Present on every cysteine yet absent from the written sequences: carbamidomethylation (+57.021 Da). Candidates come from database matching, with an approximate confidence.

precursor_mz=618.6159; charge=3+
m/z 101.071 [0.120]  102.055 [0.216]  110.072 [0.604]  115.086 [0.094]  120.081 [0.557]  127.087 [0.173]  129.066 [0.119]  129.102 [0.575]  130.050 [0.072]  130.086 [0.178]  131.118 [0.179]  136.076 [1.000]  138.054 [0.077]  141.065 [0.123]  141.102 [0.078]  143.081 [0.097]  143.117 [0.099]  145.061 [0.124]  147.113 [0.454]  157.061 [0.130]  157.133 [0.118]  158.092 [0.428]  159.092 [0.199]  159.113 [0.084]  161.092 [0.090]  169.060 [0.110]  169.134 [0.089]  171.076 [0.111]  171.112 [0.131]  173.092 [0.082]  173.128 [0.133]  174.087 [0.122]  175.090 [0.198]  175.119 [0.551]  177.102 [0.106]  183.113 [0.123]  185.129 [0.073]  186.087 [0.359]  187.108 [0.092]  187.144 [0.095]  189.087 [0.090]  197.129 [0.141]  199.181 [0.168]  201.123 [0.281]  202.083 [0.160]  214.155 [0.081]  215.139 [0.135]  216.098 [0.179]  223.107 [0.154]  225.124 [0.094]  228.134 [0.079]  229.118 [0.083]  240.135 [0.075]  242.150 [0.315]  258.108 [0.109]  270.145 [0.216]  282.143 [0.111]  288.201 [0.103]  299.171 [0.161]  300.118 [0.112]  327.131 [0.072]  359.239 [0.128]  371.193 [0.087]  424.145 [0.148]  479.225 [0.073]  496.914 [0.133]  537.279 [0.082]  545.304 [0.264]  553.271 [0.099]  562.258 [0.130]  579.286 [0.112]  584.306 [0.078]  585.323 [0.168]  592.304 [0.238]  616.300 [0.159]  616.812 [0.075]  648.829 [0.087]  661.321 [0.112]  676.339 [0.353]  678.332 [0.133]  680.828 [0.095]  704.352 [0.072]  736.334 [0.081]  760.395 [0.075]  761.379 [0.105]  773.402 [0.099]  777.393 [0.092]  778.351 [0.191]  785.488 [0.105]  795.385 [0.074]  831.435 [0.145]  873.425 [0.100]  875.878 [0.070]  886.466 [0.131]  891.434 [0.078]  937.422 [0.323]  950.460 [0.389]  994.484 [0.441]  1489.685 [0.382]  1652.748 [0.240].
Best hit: NSYEESLDHLESM(ox)KR (fairly confident)
Calculated monoisotopic mass: 1852.8261 Da; Precursor mass error: -0.1 ppm; Backbone bonds with an ion: 6 of 14; Measured neutral mass: 1852.826 Da; Stretches of unproven order: N1-S2, S6-E11, S12-K14
Fragment annotation: 175.119 -> y1, 537.279 -> y4, 616.300 -> y10++, 680.828 -> y11++, 1489.685 -> y12, 1652.748 -> y13, 202.083 -> b2, 158.092 -> y1-NH3, 584.306 -> y10-CH4SO++, 648.829 -> y11-CH4SO++, 736.334 -> y12-H2O++, 174.087 -> a2, 102.055 -> imm. E, 110.072 -> imm. H, 136.076 -> imm. Y

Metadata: Biological source: Danio rerio. For digestion, trypsin was used. Instrument of acquisition: Q Exactive. Fragment peaks have been charge-reduced to 1+ wherever their charge could be determined.